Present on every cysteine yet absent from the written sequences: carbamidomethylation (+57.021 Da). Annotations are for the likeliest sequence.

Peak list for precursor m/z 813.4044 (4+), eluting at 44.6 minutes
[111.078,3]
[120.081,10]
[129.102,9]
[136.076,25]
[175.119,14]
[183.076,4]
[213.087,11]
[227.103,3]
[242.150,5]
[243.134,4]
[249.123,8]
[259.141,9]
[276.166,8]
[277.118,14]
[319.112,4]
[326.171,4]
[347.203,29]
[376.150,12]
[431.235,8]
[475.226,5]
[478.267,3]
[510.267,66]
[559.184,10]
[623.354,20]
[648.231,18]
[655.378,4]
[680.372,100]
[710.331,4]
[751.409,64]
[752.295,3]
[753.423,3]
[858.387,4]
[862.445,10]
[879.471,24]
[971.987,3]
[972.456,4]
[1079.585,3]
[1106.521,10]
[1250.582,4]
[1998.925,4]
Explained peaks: 136.076 (immonium Y) | 175.119 (y1) | 227.103 (internal-PE) | 242.150 (internal-QL) | 243.134 (a2) | 259.141 (y2-NH3) | 276.166 (y2) | 326.171 (internal-PEV) | 347.203 (y3) | 431.235 (y8-H2O 2+) | 510.267 (y4) | 623.354 (y5) | 680.372 (y6) | 751.409 (y7) | 862.445 (y8-NH3) | 879.471 (y8) | 1079.585 (y10) | 1250.582 (b23 2+)
Interpretation: [+42.0106]-VEGQLGCKPEVTIECTGAEASIQAGIYATR, fairly high
Mods: acetylation on the N-terminus
Elemental formula: C137H224N38O49S2
Theoretical neutral mass: 3249.5646 Da
Precursor mass error: +7.4 ppm
Matched intensity: 72%
Protein match: Sorbitol dehydrogenase (SORD, Q00796)

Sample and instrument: organism=Homo sapiens. Peptides were produced with trypsin as the protease. Peptides were fragmented with HCD.